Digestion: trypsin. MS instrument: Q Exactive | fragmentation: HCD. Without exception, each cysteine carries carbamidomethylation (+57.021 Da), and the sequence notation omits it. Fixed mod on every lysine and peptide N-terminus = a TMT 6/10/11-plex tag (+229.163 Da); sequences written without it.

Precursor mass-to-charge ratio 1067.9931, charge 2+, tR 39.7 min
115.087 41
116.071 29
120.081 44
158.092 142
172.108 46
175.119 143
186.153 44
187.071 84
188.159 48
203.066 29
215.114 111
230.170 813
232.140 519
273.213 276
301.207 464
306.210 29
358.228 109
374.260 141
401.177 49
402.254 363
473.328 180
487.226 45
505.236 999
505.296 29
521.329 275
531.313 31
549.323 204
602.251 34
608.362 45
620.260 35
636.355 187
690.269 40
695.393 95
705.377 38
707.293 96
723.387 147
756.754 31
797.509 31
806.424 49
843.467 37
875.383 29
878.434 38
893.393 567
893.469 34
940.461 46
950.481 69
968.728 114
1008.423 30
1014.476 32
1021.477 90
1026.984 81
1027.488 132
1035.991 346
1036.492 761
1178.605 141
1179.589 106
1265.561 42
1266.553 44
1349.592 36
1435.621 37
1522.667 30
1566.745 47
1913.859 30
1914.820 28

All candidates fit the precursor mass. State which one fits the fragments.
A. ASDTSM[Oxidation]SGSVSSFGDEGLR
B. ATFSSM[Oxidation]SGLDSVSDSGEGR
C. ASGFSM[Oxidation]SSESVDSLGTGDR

ATFSSM[Oxidation]SGLDSVSDSGEGR, choice B.

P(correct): 99%
Peak identities:
175.119,y1
232.140,y2
505.236,y5
620.260,y6
707.293,y7
893.393,y9
1008.423,y10
1265.561,y13
301.207,b1
402.254,b2
549.323,b3
636.355,b4
723.387,b5
1014.476,b8
158.092,y1-NH3
215.114,y2-NH3
401.177,y4-NH3
487.226,y5-H2O
602.251,y6-H2O
690.269,y7-NH3
875.383,y9-H2O
1435.621,y15-CH4SO
1522.667,y16-CH4SO
531.313,b3-H2O
705.377,b5-H2O
806.424,b6-CH4SO
950.481,b8-CH4SO
1566.745,b14-CH4SO
273.213,a1
374.260,a2
521.329,a3
608.362,a4
695.393,a5
1035.991,prec-CH4SO++
187.071,int GE
203.066,int DS
120.081,F immonium
230.170,cleaved tag
1036.492,prec-CH4SO++ isotope
1266.553,y13 isotope